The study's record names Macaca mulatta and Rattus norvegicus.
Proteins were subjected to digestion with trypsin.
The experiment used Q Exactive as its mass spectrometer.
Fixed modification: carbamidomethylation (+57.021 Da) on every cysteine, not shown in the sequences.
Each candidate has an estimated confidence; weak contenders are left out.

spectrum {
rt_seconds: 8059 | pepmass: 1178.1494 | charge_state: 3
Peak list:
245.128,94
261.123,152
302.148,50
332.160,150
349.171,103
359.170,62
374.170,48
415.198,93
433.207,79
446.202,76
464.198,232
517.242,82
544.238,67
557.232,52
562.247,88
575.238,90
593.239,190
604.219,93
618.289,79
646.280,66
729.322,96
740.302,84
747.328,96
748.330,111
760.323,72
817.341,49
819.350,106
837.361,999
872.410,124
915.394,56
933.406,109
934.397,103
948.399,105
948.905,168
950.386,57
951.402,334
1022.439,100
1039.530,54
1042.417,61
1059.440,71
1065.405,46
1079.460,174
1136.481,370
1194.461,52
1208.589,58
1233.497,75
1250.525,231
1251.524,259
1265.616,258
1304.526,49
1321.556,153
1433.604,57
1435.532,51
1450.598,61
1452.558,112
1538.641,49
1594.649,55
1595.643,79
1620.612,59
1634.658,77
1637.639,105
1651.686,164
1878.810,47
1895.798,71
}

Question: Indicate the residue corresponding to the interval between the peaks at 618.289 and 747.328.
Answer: Peak-to-peak difference 129.039; matches glutamate (E), residue mass 129.043.

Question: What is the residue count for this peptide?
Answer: 34 residues in total.

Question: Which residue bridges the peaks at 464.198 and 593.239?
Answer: Difference 129.041, in line with glutamate (E) (residue mass 129.043).

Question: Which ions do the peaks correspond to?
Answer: [(349.171, "y3 +DSK"), (464.198, "y4 +D"), (593.239, "y5 +E"), (740.302, "y6 +F"), (837.361, "y7 +P"), (951.402, "y8 +N"), (1022.439, "y9 +A"), (1079.460, "y10 +G"), (1136.481, "y11 +G"), (1250.525, "y12 +N"), (1321.556, "y13 +A"), (1450.598, "y14 +E"), (1594.649, "y16 +GS"), (1651.686, "y17 +G"), (1895.798, "y19 +PF"), (948.399, "y19^2"), (446.202, "b4"), (517.242, "b5 +A"), (618.289, "b6 +T"), (747.328, "b7 +E"), (933.406, "b8 +W"), (1637.639, "b15"), (819.350, "y7-18"), (1233.497, "y12-17"), (1304.526, "y13-17"), (760.323, "y15-18^2"), (1634.658, "y17-17"), (817.341, "y17-18^2"), (729.322, "b7-18"), (915.394, "b8-18"), (1620.612, "b15-17"), (245.128, "internal PF"), (261.123, "internal PY"), (302.148, "internal PFG"), (332.160, "internal PYA"), (359.170, "internal NPF"), (374.170, "internal PFE"), (433.207, "internal PYAT"), (562.247, "internal PYATE"), (604.219, "internal PFEDD"), (748.330, "internal PYATEW"), (948.905, "y19^2 isotope"), (1251.524, "y12 isotope"), (1595.643, "y16 isotope")]

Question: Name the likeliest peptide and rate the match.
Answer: GQPYATEWSDDESGNPFGGSEANGGANPFEDDSK
Confidence: high

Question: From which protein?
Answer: Protein kinase C and casein kinase substrate in neurons protein 1 (PACSIN1, G7MRS0, Macaca mulatta), residues 353 to 386.

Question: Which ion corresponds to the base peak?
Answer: m/z 837.361 is due to y7, that is, the last 7 residues (PFEDDSK), charge 1+.

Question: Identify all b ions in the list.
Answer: b4, b5, b6, b7, b8 and b15.

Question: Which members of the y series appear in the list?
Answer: y3, y4, y5, y6, y7, y8, y9, y10, y11, y12, y13, y14, y16, y17 and y19.